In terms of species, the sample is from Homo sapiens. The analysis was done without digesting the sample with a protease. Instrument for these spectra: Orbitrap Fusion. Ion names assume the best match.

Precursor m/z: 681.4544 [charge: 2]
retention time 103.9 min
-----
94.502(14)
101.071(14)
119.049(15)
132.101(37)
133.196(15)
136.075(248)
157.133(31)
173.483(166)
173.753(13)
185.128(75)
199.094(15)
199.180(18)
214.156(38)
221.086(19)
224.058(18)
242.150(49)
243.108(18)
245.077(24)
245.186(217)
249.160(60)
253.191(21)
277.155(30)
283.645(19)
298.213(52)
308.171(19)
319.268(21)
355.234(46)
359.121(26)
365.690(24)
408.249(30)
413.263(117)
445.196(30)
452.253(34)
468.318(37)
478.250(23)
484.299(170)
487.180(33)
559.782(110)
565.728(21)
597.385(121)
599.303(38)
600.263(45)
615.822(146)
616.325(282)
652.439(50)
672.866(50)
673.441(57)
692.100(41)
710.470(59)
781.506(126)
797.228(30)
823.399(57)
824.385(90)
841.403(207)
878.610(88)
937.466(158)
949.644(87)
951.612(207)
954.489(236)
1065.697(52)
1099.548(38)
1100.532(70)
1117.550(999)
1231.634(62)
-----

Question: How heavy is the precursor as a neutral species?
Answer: By the relation M = (m/z − 1.00728) × 2, M is 1360.894 Da.

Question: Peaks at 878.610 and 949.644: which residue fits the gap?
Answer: A difference of 71.034 is observed; it matches alanine (A), residue mass 71.037.

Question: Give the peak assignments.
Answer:
157.13 → a2+
185.13 → b2+
298.21 → b3+
413.26 → y4+
468.32 → b5+
484.30 → y5+
597.39 → y6+
652.44 → b7+
710.47 → y7+
781.51 → y8+
878.61 → b9+
949.64 → b10+
951.61 → y10+

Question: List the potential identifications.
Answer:
* ALLLGLALLAPRAA-[-0.9840] (confidence 99%)
Probably co-isolated: QLIDENQLYLI (2+), giving y1+ 132.10, b2+ 242.15, y2+ 245.19, b3+ 355.23, y3+ 408.25, b5+ 599.30, b7+ 841.40, b8+ 954.49, b9+ 1117.55